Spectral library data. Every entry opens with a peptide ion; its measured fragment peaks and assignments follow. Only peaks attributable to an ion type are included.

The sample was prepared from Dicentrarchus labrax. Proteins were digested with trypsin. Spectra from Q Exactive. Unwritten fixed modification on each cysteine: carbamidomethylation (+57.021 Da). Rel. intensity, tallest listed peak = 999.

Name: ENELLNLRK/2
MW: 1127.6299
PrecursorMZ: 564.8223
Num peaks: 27
84.045 370 imm. E-H2O
84.082 658 imm. K-NH3
86.097 999 imm. L/I
102.055 499 a1
129.102 630 y1-H2O
130.086 184 y1-NH3
147.113 332 y1
216.098 114 a2
226.082 306 b2-H2O
227.066 61 b2-NH3
243.134 62 int EL
244.093 290 b2
303.214 128 y2
355.125 437 b3-H2O
356.109 80 b3-NH3
373.135 125 b3
384.235 46 int NLR
416.297 96 y3
468.208 109 b4-H2O
486.220 56 b4
513.314 84 y4-NH3
530.341 551 y4
555.817 131 p-H2O++
626.397 87 y5-NH3
643.425 713 y5
756.510 252 y6
885.549 142 y7
Est. probability: 99%

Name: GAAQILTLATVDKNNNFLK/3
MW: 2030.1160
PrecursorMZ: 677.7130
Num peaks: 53
143.082 45 int AA
147.113 197 y1
157.134 36 int LA-CO
173.129 60 int TV-CO
185.129 71 int LA
187.144 257 int LT-CO
197.128 180 int LT-H2O
199.181 125 int IL-CO
200.103 999 b3
201.123 45 int TV
214.155 101 int QI-CO
215.139 277 int LT
227.175 172 int IL
242.150 119 int QI
260.197 155 y2
268.165 125 int TLA-H2O
271.140 44 int AAQ
286.176 137 int TLA
310.212 251 int ILT-H2O
313.187 129 int AQI
328.161 171 b4
328.223 168 int ILT
399.260 80 int LTLA
407.265 55 y3
413.251 36 a5
424.219 56 b5-NH3
439.252 63 y7++
441.246 84 b5
596.820 88 y10++
623.829 36 y11-NH3++
632.339 161 y11++
635.353 75 y5
688.881 93 y12++
730.399 45 y13-H2O++
739.403 263 y13++
749.392 161 y6
786.939 84 y14-H2O++
795.946 273 y14++
796.447 325 y14++ 13C
843.480 37 y15-H2O++
852.487 169 y15++
877.488 222 y7
908.004 80 y16-NH3++
975.485 62 y8-NH3
992.515 374 y8
1074.558 46 y9-NH3
1091.584 214 y9
1175.609 51 y10-NH3
1192.632 337 y10
1246.647 69 y11-NH3
1263.670 310 y11
1376.756 89 y12
1477.797 67 y13
Est. probability: 99%

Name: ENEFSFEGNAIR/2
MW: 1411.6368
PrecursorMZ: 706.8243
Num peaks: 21
102.055 343 a1
120.081 766 imm. F
175.119 340 y1
207.112 89 int FS-CO
216.097 103 a2
226.082 419 b2-H2O
227.066 100 b2-NH3
235.108 87 int FS
244.093 301 b2
288.203 107 y2
355.123 280 b3-H2O
359.239 103 y3
373.134 121 b3
530.305 649 y5
589.225 94 b5-H2O
659.346 458 y6
806.419 553 y7
875.435 78 y8-H2O
893.447 999 y8
1040.514 396 y9
1169.563 140 y10
Est. probability: 99%

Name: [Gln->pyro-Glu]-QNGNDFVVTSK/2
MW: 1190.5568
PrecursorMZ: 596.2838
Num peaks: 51
84.045 61 a1
84.081 197 imm. K-NH3
87.056 49 imm. N
88.040 23 imm. D
101.071 27 imm. Q
101.108 26 imm. K
120.081 204 imm. F
129.102 294 y1-H2O
130.086 158 y1-NH3
147.113 378 y1
171.149 43 int VV-CO
189.087 29 int TS
199.144 39 int VV
201.123 55 int VT
209.056 686 b2-NH3
216.134 117 y2-H2O
219.149 28 int FV-CO
226.082 396 b2
230.077 33 int ND
234.145 571 y2
247.144 47 int FV
263.103 42 int DF
266.077 194 b3-NH3
283.104 84 b3
287.098 21 int GND
317.181 62 y3-H2O
335.192 999 y3
362.171 56 int DFV
369.152 21 a4
377.145 30 int NDF
380.120 113 b4-NH3
397.147 35 b4
416.250 93 y4-H2O
434.261 747 y4
494.164 54 b5-H2O
495.147 354 b5-NH3
512.174 315 b5
533.329 318 y5
587.277 25 p-H2O++
631.246 31 a6
641.231 28 b6-H2O
642.214 59 b6-NH3
659.239 42 b6
680.398 184 y6
741.284 20 b7-NH3
777.413 44 y7-H2O
795.424 128 y7
892.442 27 y8-NH3
909.467 60 y8
949.466 31 y9-NH3
966.493 48 y9
Est. probability: 99%

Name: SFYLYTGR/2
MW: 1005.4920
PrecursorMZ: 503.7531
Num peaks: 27
74.061 14 imm. T
86.097 447 imm. L/I
112.087 18 imm. R-NH3
120.081 338 imm. F
136.076 647 imm. Y
157.108 10 y1-H2O
158.093 30 y1-NH3
159.076 12 int TG
175.119 111 y1
207.113 999 a2
215.114 29 y2-NH3
232.141 29 y2
235.108 252 b2
237.123 12 int YT-CO
249.160 166 int YL-CO
265.118 12 int YT
277.155 63 int YL
283.144 28 int FY-CO
311.138 19 int FY
316.162 34 y3-NH3
333.188 100 y3
398.171 62 b3
478.241 13 y4-H2O
479.224 23 y4-NH3
496.251 363 y4
609.335 251 y5
772.398 223 y6
Est. probability: 99%